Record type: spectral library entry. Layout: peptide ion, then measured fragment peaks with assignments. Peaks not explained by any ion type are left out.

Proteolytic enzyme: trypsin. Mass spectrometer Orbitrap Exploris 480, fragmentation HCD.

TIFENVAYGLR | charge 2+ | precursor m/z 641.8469
m=102.055;h=3 immonium E
m=120.081;h=34 immonium F
m=136.077;h=11 immonium Y
m=175.120;h=16 y1
m=187.145;h=100 a2
m=197.130;h=6 b2-H2O
m=215.140;h=28 b2
m=345.226;h=8 y3
m=362.208;h=5 b3
m=391.164;h=9 int FEN
m=461.243;h=8 y8²⁺
m=508.291;h=11 y4
m=579.327;h=38 y5
m=678.396;h=13 y6
m=792.438;h=39 y7
m=903.475;h=4 y8-H2O
m=921.484;h=30 y8
m=1068.554;h=100 y9
Confidence: 99%

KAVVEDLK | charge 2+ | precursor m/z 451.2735
m=101.108;h=8 a1
m=129.103;h=100 y1-H2O
m=130.087;h=15 y1-NH3
m=143.119;h=2 int AV-CO
m=147.114;h=34 y1
m=171.114;h=4 int AV
m=171.150;h=24 int VV-CO
m=182.131;h=3 b2-H2O
m=183.114;h=10 b2-NH3
m=199.145;h=11 int VV
m=200.142;h=6 b2
m=201.125;h=2 int VE-CO
m=229.119;h=2 int VE
m=242.187;h=7 y2-H2O
m=243.171;h=2 y2-NH3
m=245.080;h=1 int ED
m=260.199;h=70 y2
m=270.184;h=5 int AVV
m=271.216;h=2 a3
m=281.199;h=4 b3-H2O
m=282.185;h=5 b3-NH3
m=299.210;h=8 b3
m=344.147;h=9 int VED
m=370.285;h=2 a4
m=375.225;h=10 y3
m=398.280;h=6 b4
m=399.227;h=2 int AVVE
m=442.761;h=26 p-NH3²⁺
m=457.235;h=2 int VEDL
m=486.260;h=4 y4-H2O
m=504.270;h=12 y4
m=527.325;h=5 b5
m=603.337;h=28 y5
m=624.337;h=3 b6-H2O
m=625.322;h=10 b6-NH3
m=642.349;h=39 b6
m=702.400;h=70 y6
m=727.440;h=2 a7
m=755.435;h=6 b7
m=773.445;h=71 y7
Confidence: 99%

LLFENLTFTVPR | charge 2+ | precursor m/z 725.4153
m=120.081;h=44 immonium F
m=175.122;h=13 y1
m=199.181;h=72 a2
m=227.177;h=61 b2
m=249.127;h=15 int TF
m=272.174;h=31 y2
m=472.289;h=23 y4
m=619.362;h=37 y5
m=720.410;h=100 y6
m=833.492;h=36 y7
m=947.536;h=64 y8
m=1076.594;h=73 y9
m=1223.645;h=76 y10
Confidence: 99%

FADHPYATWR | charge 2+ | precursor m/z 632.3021
m=110.072;h=46 immonium H
m=112.088;h=3 immonium R-NH3
m=120.082;h=9 immonium F
m=158.093;h=6 y1-NH3
m=159.093;h=2 immonium W
m=175.120;h=34 y1
m=191.118;h=5 a2
m=219.114;h=3 b2
m=225.100;h=9 int DH-CO
m=235.120;h=2 int HP
m=253.094;h=9 int DH
m=324.132;h=4 int ADH
m=332.161;h=2 int PYA
m=334.141;h=3 b3
m=344.174;h=2 y2-NH3
m=361.202;h=2 y2
m=397.202;h=3 y6²⁺
m=443.206;h=25 b8-H2O²⁺
m=453.188;h=2 b4-H2O
m=456.729;h=7 y7-H2O²⁺
m=462.245;h=3 y3
m=465.735;h=10 y7²⁺
m=471.203;h=16 b4
m=523.244;h=4 y8²⁺
m=523.750;h=5 y8²⁺+i
m=533.284;h=5 y4
m=558.770;h=7 y9²⁺
m=623.300;h=5 p-H2O²⁺
m=623.800;h=7 p-NH3²⁺
m=696.348;h=11 y5
m=775.396;h=2 y6-H2O
m=776.382;h=4 y6-NH3
m=793.403;h=100 y6
m=930.471;h=6 y7
m=1045.484;h=5 y8
Confidence: 99%

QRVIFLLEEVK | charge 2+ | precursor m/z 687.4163
m=102.056;h=35 immonium E
m=120.082;h=25 immonium F
m=129.103;h=59 y1-H2O
m=130.087;h=19 y1-NH3
m=147.114;h=53 y1
m=246.183;h=40 y2
m=357.216;h=14 y3-H2O
m=375.227;h=11 y3
m=379.243;h=12 b6²⁺
m=435.783;h=11 b7²⁺
m=497.322;h=7 b4
m=500.306;h=17 b8²⁺
m=504.274;h=12 y4
m=564.829;h=9 b9²⁺
m=617.356;h=8 y5
m=644.392;h=12 b5
m=678.408;h=23 p-H2O²⁺
m=678.907;h=37 p-NH3²⁺
m=757.477;h=40 b6
m=870.567;h=31 b7
m=999.601;h=47 b8
m=1100.656;h=16 a9
m=1128.647;h=100 b9
m=1199.723;h=12 a10
m=1227.720;h=33 b10
Confidence: 98%

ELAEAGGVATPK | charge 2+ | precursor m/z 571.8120
m=102.056;h=25 a1
m=129.103;h=65 y1-H2O
m=130.087;h=14 y1-NH3
m=143.119;h=52 int VA-CO
m=147.114;h=21 y1
m=155.083;h=9 int AT-H2O
m=157.135;h=23 int LA-CO
m=171.114;h=24 int VA
m=173.094;h=10 int AT
m=185.129;h=10 int LA
m=201.089;h=49 int AE
m=215.140;h=100 a2
m=225.124;h=12 b2-H2O
m=243.136;h=35 b2
m=244.167;h=48 y2
m=272.125;h=16 int AEA
m=296.163;h=23 b3-H2O
m=314.173;h=8 b3
m=345.216;h=19 y3
m=416.249;h=7 y4
m=425.204;h=14 b4-H2O
m=496.243;h=9 b5-H2O
m=611.344;h=10 y7-H2O
m=629.364;h=63 y7
m=700.402;h=80 y8
m=812.425;h=8 y9-NH3
m=829.440;h=39 y9
m=900.480;h=69 y10
Confidence: 99%